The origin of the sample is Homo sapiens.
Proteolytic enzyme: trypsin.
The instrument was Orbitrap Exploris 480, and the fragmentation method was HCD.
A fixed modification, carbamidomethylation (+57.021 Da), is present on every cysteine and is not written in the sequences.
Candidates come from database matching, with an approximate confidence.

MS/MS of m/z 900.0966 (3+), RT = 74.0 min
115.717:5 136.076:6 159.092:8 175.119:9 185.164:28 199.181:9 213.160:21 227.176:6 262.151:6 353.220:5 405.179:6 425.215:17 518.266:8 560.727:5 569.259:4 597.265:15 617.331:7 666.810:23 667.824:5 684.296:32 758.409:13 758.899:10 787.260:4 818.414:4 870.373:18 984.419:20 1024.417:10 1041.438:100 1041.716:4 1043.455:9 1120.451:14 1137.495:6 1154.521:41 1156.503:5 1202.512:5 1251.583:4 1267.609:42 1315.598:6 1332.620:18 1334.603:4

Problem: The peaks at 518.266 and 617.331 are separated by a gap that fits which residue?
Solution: The separation is 99.065, consistent with valine (V) at residue mass 99.068.

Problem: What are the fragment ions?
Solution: 175.119 -> y1 +R, 262.151 -> y2 +S, 425.215 -> y3 +Y, 597.265 -> y5 +GD, 684.296 -> y6 +S, 870.373 -> y7 +W, 984.419 -> y8 +N, 1041.438 -> y9 +G, 1154.521 -> y10 +I, 1267.609 -> y11 +L, 213.160 -> b2 +VI, 518.266 -> b5 +SAM[+15.9949], 617.331 -> b6 +V, 818.414 -> b8 +NS, 1332.620 -> b13, 1024.417 -> y9-NH3, 1137.495 -> y10-NH3, 569.259 -> y10-NH3++, 353.220 -> b4-H2O, 1315.598 -> b13-NH3, 185.164 -> a2, 199.181 -> int LI-CO, 227.176 -> int LI, 405.179 -> int SAM[+15.9949]V, 136.076 -> imm Y, 159.092 -> imm W

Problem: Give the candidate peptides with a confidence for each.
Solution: VISAM[+15.9949]VNSLDDNGVLIGNWSGDYSR
Match probability: 99%

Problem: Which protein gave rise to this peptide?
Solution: Protein-glutamine gamma-glutamyltransferase K (TGM1, P22735), residues 324 to 348.

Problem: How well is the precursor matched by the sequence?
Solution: The calculated m/z comes out at 900.0974, for an error of -0.9 ppm.